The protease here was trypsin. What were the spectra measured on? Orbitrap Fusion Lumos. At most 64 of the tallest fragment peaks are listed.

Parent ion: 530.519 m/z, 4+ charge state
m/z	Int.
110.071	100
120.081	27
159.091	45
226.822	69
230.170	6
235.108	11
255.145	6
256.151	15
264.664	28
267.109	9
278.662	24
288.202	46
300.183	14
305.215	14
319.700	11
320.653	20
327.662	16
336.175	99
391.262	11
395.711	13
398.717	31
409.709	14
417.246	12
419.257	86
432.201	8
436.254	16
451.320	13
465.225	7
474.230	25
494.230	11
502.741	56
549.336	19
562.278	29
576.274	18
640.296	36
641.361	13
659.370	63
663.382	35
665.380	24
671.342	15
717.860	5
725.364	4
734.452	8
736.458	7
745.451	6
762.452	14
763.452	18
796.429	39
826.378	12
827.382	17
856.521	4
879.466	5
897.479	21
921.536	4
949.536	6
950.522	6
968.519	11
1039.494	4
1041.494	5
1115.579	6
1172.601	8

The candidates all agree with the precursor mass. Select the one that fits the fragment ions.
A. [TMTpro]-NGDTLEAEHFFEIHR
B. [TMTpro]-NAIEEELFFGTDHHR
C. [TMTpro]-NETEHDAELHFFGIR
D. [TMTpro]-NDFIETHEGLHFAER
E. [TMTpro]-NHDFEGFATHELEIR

E, namely [TMTpro]-NHDFEGFATHELEIR. Matches among the b and y ions: 1 for A, 1 for B, 4 for C, 1 for D and 17 for E.

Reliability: 0.99
Labelled peaks: H immonium 110.07, F immonium 120.08, internal-HE 267.11, b2²⁺ 278.66, y2 288.20, intact tag 305.22, b3-NH3²⁺ 327.66, b3²⁺ 336.18, a1 391.26, y6²⁺ 398.72, b4²⁺ 409.71, y3 417.25, b1 419.26, b5-H2O²⁺ 465.23, b5²⁺ 474.23, b6-NH3²⁺ 494.23, b6²⁺ 502.74, b7²⁺ 576.27, y5-H2O 641.36, y5 659.37, b3 671.34, y6 796.43, y7-H2O 879.47, y7 897.48, y8 968.52, y9 1115.58, y10 1172.60